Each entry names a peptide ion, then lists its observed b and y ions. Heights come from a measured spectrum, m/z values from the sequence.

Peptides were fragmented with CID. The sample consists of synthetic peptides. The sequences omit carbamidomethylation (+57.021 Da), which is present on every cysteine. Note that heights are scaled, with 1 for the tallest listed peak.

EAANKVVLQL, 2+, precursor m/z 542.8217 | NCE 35
201.087, 0.053 "b2"
260.160, 0.533 "y2"
272.124, 0.027 "b3"
356.703, 0.040 "b7^2"
373.245, 0.894 "y3"
386.167, 0.040 "b4"
407.263, 0.027 "y7^2"
413.245, 0.133 "b8^2"
442.782, 0.067 "y8^2"
472.313, 0.267 "y4"
477.274, 1.000 "b9^2"
478.300, 0.320 "y9^2"
514.262, 0.280 "b5"
571.381, 0.133 "y5"
613.330, 0.173 "b6"
699.476, 0.107 "y6"
712.399, 0.613 "b7"
813.519, 0.133 "y7"
825.483, 0.560 "b8"
884.556, 0.120 "y8"
953.541, 0.053 "b9"
955.594, 0.040 "y9"

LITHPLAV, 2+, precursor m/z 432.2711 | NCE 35
189.123, 0.080 "y2"
227.175, 0.280 "b2"
328.223, 0.010 "b3"
338.213, 0.020 "b6^2"
373.732, 0.250 "b7^2"
399.260, 0.150 "y4"
465.282, 0.100 "b4"
536.319, 0.020 "y5"
637.367, 1.000 "y6"
675.419, 0.160 "b6"
746.456, 0.380 "b7"
750.451, 0.040 "y7"

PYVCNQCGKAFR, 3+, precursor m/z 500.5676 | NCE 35
175.119, 0.020 "y1"
261.123, 0.150 "b2"
322.187, 0.020 "y2"
360.192, 0.050 "b3"
369.689, 0.060 "y6^2"
393.224, 0.070 "y3"
433.719, 0.020 "y7^2"
520.222, 0.020 "b4"
521.319, 0.020 "y4"
570.755, 0.220 "y9^2"
578.341, 0.050 "y5"
589.758, 0.020 "b10^2"
620.290, 1.000 "y10^2"
634.265, 0.010 "b5"
663.292, 0.020 "b11^2"
701.821, 0.410 "y11^2"
738.372, 0.040 "y6"
762.324, 0.010 "b6"

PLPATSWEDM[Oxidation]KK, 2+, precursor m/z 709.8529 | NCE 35
422.243, 0.020 "y3"
520.740, 0.020 "y8^2"
537.270, 0.020 "y4"
604.784, 1.000 "y10^2"
661.326, 0.030 "y11^2"
666.313, 0.020 "y5"
852.392, 0.020 "y6"
939.424, 0.030 "y7"
997.463, 0.020 "b9"
1040.472, 0.030 "y8"
1144.498, 0.020 "b10"
1208.562, 0.120 "y10"

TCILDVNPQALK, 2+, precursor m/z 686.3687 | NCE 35
260.197, 0.080 "y2"
262.086, 0.380 "b2"
331.234, 0.070 "y3"
375.170, 0.430 "b3"
385.232, 0.010 "y7^2"
442.745, 0.030 "y8^2"
459.293, 0.020 "y4"
488.254, 0.270 "b4"
499.287, 0.010 "y9^2"
555.830, 0.060 "y10^2"
556.345, 0.550 "y5"
603.281, 0.300 "b5"
635.845, 0.040 "y11^2"
670.388, 0.920 "y6"
702.349, 0.230 "b6"
769.457, 0.430 "y7"
816.392, 0.200 "b7"
884.484, 0.790 "y8"
913.445, 0.030 "b8"
997.568, 1.000 "y9"
1041.503, 0.060 "b9"
1110.652, 0.670 "y10"
1112.541, 0.140 "b10"
1225.625, 0.140 "b11"

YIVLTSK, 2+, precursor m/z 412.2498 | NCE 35
277.155, 0.340 "b2"
335.193, 0.030 "y3"
376.223, 0.050 "b3"
448.277, 0.090 "y4"
547.345, 1.000 "y5"
660.429, 0.030 "y6"

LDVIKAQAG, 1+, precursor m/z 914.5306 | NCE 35
328.187, 0.080 "b3"
441.271, 0.180 "b4"
474.267, 0.160 "y5"
569.366, 0.060 "b5"
587.351, 0.040 "y6"
640.403, 0.460 "b6"
686.420, 0.160 "y7"
768.461, 0.690 "b7"
801.446, 0.020 "y8"
839.499, 1.000 "b8"

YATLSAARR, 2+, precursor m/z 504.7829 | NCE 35
175.119, 0.576 "y1"
235.108, 0.402 "b2"
237.151, 0.065 "y4^2"
280.667, 0.120 "y5^2"
331.220, 0.098 "y2"
336.155, 0.489 "b3"
337.209, 0.304 "y6^2"
387.733, 0.815 "y7^2"
402.257, 0.163 "y3"
417.727, 0.076 "b8^2"
423.251, 0.304 "y8^2"
449.239, 0.076 "b4"
473.294, 0.630 "y4"
536.271, 0.054 "b5"
560.326, 0.554 "y5"
607.309, 0.120 "b6"
673.410, 0.174 "y6"
678.346, 0.087 "b7"
774.458, 0.217 "y7"
834.447, 1.000 "b8"
845.495, 0.022 "y8"

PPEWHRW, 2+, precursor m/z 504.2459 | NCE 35
195.113, 0.020 "b2"
205.097, 0.020 "y1"
324.155, 0.040 "b3"
361.198, 0.050 "y2"
402.201, 0.110 "b6^2"
407.193, 0.020 "y5^2"
455.720, 1.000 "y6^2"
498.257, 0.060 "y3"
647.294, 0.030 "b5"
684.336, 0.150 "y4"
803.395, 0.020 "b6"
813.379, 0.090 "y5"
910.432, 0.140 "y6"

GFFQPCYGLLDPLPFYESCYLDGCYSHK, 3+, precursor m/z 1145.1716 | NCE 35
480.224, 0.050 "b4"
751.319, 0.250 "y6"
841.335, 0.050 "y13^2"
866.346, 0.100 "y7"
900.371, 0.150 "b7"
957.392, 0.050 "b8"
963.395, 0.550 "y15^2"
979.430, 0.100 "y8"
1068.464, 1.000 "y17^2"
1070.476, 0.250 "b9"
1125.977, 0.700 "y18^2"
1182.519, 0.400 "y19^2"
1183.560, 0.400 "b10"
1239.061, 0.050 "y20^2"
1267.572, 0.700 "y21^2"
1298.587, 0.150 "b11"
1349.104, 0.050 "y22^2"
1429.119, 0.100 "y23^2"
1508.724, 0.150 "b13"

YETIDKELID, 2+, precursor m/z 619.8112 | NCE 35
247.129, 0.150 "y2"
293.113, 0.250 "b2"
360.213, 0.030 "y3"
366.692, 0.010 "y6^2"
375.687, 0.020 "b6^2"
394.161, 0.110 "b3"
423.234, 0.020 "y7^2"
440.208, 0.040 "b7^2"
473.758, 0.050 "y8^2"
489.255, 0.150 "y4"
496.750, 0.290 "b8^2"
507.245, 0.100 "b4"
538.280, 0.050 "y9^2"
553.292, 0.790 "b9^2"
622.272, 0.040 "b5"
732.377, 0.310 "y6"
750.367, 0.180 "b6"
845.461, 0.200 "y7"
879.409, 0.120 "b7"
946.509, 0.600 "y8"
992.494, 1.000 "b8"
1075.552, 0.010 "y9"
1105.578, 0.170 "b9"

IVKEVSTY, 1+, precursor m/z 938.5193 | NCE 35
341.255, 0.060 "b3"
370.161, 0.020 "y3"
469.229, 0.020 "y4"
470.297, 0.500 "b4"
569.366, 0.820 "b5"
598.272, 0.050 "y5"
656.398, 0.450 "b6"
726.367, 0.630 "y6"
757.445, 1.000 "b7"
825.435, 0.040 "y7"

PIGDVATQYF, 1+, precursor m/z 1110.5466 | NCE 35
383.193, 0.280 "b4"
457.208, 0.030 "y3"
482.261, 0.200 "b5"
553.298, 0.290 "b6"
558.256, 0.030 "y4"
629.293, 0.040 "y5"
654.346, 0.150 "b7"
728.361, 0.060 "y6"
782.404, 0.580 "b8"
900.410, 0.120 "y8"
945.468, 1.000 "b9"
1013.494, 0.020 "y9"